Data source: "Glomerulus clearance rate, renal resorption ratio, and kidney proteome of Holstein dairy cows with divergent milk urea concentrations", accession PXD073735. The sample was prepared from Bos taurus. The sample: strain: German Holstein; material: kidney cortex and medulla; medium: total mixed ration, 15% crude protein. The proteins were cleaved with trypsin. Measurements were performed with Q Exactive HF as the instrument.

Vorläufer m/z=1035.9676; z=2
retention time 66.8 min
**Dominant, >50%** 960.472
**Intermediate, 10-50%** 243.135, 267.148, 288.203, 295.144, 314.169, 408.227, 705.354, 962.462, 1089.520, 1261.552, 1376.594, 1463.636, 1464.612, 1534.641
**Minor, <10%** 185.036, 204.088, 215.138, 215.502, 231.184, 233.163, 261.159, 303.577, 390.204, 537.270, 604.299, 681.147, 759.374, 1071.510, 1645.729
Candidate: FFLEASDGDEPGTTNSDLR
Reliability: 0.99
Modifications: none | Formula: C88H131N23O35 | Monoisotopic mass: 2069.9178 Da | Precursor mass error: +1.4 ppm | Explained intensity: 85% | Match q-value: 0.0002 | From protein: Cadherin-16 (CDH16, Q5E9G7) | Taxon: Bos taurus | Observed mass: 2069.921 Da | Cleavage: one end was not made by the enzyme | Order not shown by the fragments: G8-D9, P11-T13, N15-D17, L18-R19
Fragment ions:
ion	m/z
int(LE-CO)	215.138
int(FL-CO)	233.163
int(LE)	243.135
int(FL)	261.159
a2	267.148
y2	288.203
b2	295.144
int(LEA)	314.169
int(FLE)	390.204
b3	408.227
b4	537.270
y5	604.299
y6	705.354
y9	960.472
y10-H2O	1071.510
y10	1089.520
y12	1261.552
y13	1376.594
y14	1463.636
y15	1534.641